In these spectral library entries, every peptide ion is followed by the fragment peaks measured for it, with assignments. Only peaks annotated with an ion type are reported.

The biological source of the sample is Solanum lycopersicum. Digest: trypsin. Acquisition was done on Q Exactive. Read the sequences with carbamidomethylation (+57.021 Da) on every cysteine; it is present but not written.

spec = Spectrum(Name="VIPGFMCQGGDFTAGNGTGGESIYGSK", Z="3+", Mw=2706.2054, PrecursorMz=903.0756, ions=[(120.081, 0.78, "imm. F"), (129.102, 0.13, "y1-H2O"), (136.076, 0.05, "imm. Y"), (145.097, 0.05, "internal TA-CO"), (147.113, 0.12, "y1"), (155.082, 0.22, "internal PG"), (172.072, 0.09, "internal GN"), (173.092, 0.10, "internal TA"), (185.165, 0.68, "a2"), (213.160, 0.26, "b2"), (231.113, 0.11, "internal FT-H2O"), (234.145, 0.11, "y2"), (249.123, 0.04, "internal FT"), (291.166, 0.47, "y3"), (302.150, 0.38, "internal PGF"), (433.190, 0.28, "internal PGFM"), (454.229, 0.75, "y4"), (567.316, 0.11, "y5"), (593.224, 0.24, "internal PGFMC"), (654.347, 0.32, "y6"), (721.283, 0.29, "internal PGFMCQ"), (783.387, 0.09, "y7"), (840.406, 0.30, "y8"), (897.430, 1.00, "y9"), (998.478, 0.31, "y10"), (1055.501, 0.39, "y11"), (1152.514, 0.05, "y12-NH3"), (1208.556, 0.10, "y13-H2O"), (1209.541, 0.30, "y13-NH3"), (1226.564, 0.38, "y13"), (1239.513, 0.19, "y25-NH3(2+)"), (1280.583, 0.17, "y14-NH3"), (1297.593, 0.18, "y14"), (1309.564, 0.08, "b12"), (1398.652, 0.04, "y15")])
How sure: near certain, 99%

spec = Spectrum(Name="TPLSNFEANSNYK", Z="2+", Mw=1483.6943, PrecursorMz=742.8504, ions=[(120.081, 0.09, "imm. F"), (129.102, 0.25, "y1-H2O"), (130.086, 0.06, "y1-NH3"), (136.075, 0.32, "imm. Y"), (147.112, 0.26, "y1"), (171.113, 0.60, "a2"), (183.149, 0.40, "internal PL-CO"), (199.108, 0.43, "b2"), (202.083, 0.10, "internal SN"), (211.144, 0.20, "internal PL"), (294.183, 0.07, "b3-H2O"), (298.176, 0.08, "internal PLS"), (310.176, 0.31, "y2"), (312.191, 0.31, "b3"), (399.223, 0.10, "b4"), (424.218, 0.07, "y3"), (511.248, 0.22, "y4"), (625.294, 0.22, "y5"), (683.333, 0.08, "y12-H2O(2+)"), (692.325, 0.24, "y12(2+)"), (696.329, 0.42, "y6"), (825.378, 0.49, "y7"), (972.445, 0.41, "y8"), (1086.493, 0.40, "y9"), (1156.483, 0.13, "y10-NH3"), (1173.524, 1.00, "y10"), (1286.591, 0.28, "y11"), (1287.602, 0.32, "y11 13C")])
How sure: very likely, 90%